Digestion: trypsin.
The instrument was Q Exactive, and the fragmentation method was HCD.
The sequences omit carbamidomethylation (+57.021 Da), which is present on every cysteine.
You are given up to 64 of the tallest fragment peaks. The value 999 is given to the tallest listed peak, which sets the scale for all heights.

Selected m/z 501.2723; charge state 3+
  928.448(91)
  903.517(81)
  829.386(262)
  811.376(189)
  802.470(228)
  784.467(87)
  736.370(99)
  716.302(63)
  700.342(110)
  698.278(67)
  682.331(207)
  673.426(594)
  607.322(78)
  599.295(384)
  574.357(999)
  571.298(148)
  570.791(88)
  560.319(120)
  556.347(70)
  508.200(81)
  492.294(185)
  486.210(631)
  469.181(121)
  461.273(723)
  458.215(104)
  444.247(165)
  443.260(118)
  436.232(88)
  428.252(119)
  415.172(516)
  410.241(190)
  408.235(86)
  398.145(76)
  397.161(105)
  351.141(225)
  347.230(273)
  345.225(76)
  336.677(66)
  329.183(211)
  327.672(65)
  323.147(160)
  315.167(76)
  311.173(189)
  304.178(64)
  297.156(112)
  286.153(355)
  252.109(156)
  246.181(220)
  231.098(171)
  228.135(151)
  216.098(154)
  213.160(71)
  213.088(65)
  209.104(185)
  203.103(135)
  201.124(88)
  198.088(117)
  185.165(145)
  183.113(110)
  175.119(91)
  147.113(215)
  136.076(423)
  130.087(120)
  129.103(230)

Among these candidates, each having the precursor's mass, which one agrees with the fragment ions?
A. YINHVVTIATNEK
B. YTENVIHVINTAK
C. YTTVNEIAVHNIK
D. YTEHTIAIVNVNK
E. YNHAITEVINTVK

Answer: E

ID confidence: 0.99
Fragment ions: 147.113 is y(1) | 246.181 is y(2) | 347.230 is y(3) | 461.273 is y(4) | 574.357 is y(5) | 673.426 is y(6) | 802.470 is y(7) | 903.517 is y(8) | 415.172 is b(3) | 486.210 is b(4) | 599.295 is b(5) | 700.342 is b(6) | 829.386 is b(7) | 928.448 is b(8) | 129.103 is y(1)-H2O | 130.087 is y(1)-NH3 | 443.260 is y(4)-H2O | 444.247 is y(4)-NH3 | 556.347 is y(5)-H2O | 397.161 is b(3)-H2O | 398.145 is b(3)-NH3 | 469.181 is b(4)-NH3 | 682.331 is b(6)-H2O | 811.376 is b(7)-H2O | 458.215 is a(4) | 571.298 is a(5) | 183.113 is internal TV-H2O | 185.165 is internal VI-CO | 198.088 is internal NT-H2O | 201.124 is internal TV | 203.103 is internal TE-CO | 209.104 is internal HA | 213.088 is internal TE-H2O | 213.160 is internal VI | 216.098 is internal NT | 228.135 is internal IN | 231.098 is internal TE | 252.109 is internal NH | 297.156 is internal NTV-H2O | 311.173 is internal INT-H2O | 315.167 is internal NTV | 323.147 is internal NHA | 329.183 is internal INT | 428.252 is internal VINT | 436.232 is internal NHAI | 136.076 is Imm-Y